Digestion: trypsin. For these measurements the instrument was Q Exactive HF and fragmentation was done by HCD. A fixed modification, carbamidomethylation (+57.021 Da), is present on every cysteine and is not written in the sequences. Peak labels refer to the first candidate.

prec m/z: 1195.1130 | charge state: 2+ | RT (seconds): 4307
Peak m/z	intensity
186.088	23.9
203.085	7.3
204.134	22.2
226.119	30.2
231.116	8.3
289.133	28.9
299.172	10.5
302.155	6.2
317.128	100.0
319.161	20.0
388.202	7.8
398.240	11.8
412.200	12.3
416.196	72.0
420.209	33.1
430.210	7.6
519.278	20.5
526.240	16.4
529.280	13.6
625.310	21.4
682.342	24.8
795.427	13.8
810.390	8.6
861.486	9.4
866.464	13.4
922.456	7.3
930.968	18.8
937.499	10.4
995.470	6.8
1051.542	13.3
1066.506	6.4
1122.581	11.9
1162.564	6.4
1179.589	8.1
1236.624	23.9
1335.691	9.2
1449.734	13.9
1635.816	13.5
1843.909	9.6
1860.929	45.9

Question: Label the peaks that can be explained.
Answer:
| m/z | ion |
|---|---|
| 317.128 | b_3 |
| 416.196 | b_4 |
| 1860.929 | y_17 |
| 420.209 | y_4 |
| 226.119 | int PQ |
| 289.133 | a_3 |
| 682.342 | y_6 |
| 1236.624 | y_12 |
| 186.088 | b_2 |
| 204.134 | y_2 |
| 625.310 | int PQWNV |
| 519.278 | y_5 |
| 319.161 | y_3 |
| 930.968 | y_17^2+ |
| 526.240 | int PQWN |
| 1449.734 | y_14 |
| 795.427 | y_7 |
| 529.280 | b_5 |
| 1635.816 | y_15 |
| 866.464 | y_8 |
| 1051.542 | y_10 |
| 412.200 | int PQW |
| 1122.581 | y_11 |
| 937.499 | y_9 |
| 1843.909 | y_17-17 |
| 1335.691 | y_13 |
| 231.116 | int MV |
| 388.202 | a_4 |
| 922.456 | b_8-18 |
| 203.085 | int AM |
| 302.155 | int AMV |

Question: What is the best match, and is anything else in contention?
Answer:
1. NAMVLPQWNVNANAALYVTN(+0.98)GK (confident, 99%)

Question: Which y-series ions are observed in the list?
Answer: y2, y3, y4, y5, y6, y7, y8, y9, y10, y11, y12, y13, y14, y15 and y17.